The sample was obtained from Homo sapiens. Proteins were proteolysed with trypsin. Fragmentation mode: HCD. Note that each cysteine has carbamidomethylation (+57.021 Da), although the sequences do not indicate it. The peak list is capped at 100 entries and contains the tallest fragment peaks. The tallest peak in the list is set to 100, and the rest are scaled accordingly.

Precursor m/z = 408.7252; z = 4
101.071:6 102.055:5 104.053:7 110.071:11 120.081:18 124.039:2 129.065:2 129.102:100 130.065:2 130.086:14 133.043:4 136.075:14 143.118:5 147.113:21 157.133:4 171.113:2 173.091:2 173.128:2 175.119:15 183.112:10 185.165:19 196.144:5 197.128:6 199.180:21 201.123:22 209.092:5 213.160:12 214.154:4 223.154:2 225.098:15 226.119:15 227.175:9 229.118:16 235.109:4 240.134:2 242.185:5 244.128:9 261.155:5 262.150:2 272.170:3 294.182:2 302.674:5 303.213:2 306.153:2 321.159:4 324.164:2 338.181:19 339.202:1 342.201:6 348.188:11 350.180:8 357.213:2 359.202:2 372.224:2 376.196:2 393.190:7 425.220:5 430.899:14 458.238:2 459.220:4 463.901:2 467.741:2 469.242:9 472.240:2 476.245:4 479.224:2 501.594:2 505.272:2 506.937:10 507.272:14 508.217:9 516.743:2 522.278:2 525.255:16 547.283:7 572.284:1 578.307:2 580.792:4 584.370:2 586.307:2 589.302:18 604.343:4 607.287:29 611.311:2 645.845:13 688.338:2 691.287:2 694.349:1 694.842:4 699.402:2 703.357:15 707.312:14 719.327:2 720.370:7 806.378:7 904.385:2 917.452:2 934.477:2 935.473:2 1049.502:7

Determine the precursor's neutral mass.
1630.872 Da [(m/z − 1.00728) × 4].

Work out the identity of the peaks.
[(147.113, "y(1) +K"), (261.155, "y(2) +N"), (348.188, "y(3) +S"), (476.245, "y(4) +Q"), (547.283, "y(5) +A"), (707.312, "y(6) +C"), (806.378, "y(7) +V"), (934.477, "y(8) +K"), (467.741, "y(8)++"), (1049.502, "y(9) +D"), (525.255, "y(9)++"), (589.302, "y(10)++ +K"), (645.845, "y(11)++ +L"), (430.899, "y(11)+++"), (703.357, "y(12)++ +D"), (469.242, "y(12)+++"), (506.937, "y(13)+++ +I"), (227.175, "b(2) +II"), (342.201, "b(3) +D"), (129.102, "y(1)-H2O"), (130.086, "y(1)-NH3"), (244.128, "y(2)-NH3"), (458.238, "y(4)-H2O"), (459.220, "y(4)-NH3"), (917.452, "y(8)-NH3"), (516.743, "y(9)-NH3++"), (580.792, "y(10)-NH3++"), (694.349, "y(12)-H2O++"), (694.842, "y(12)-NH3++"), (199.180, "a(2)"), (357.213, "internal DLK"), (372.224, "internal KDK"), (472.240, "internal DLKD"), (101.071, "Imm-Q"), (133.043, "Imm-C(cam)"), (507.272, "y(13)+++ M+1"), (935.473, "y(8) M+1")]

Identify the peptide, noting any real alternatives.
IIDLKDKVCAQSNK
Est. probability: 99%

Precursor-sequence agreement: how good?
Expected m/z 408.7251; deviation +0.3 ppm.

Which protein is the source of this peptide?
T-complex protein 1 subunit zeta-2 (CCT6B, Q92526), residues 274 to 287.

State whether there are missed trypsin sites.
2 in total, after K5 and K7.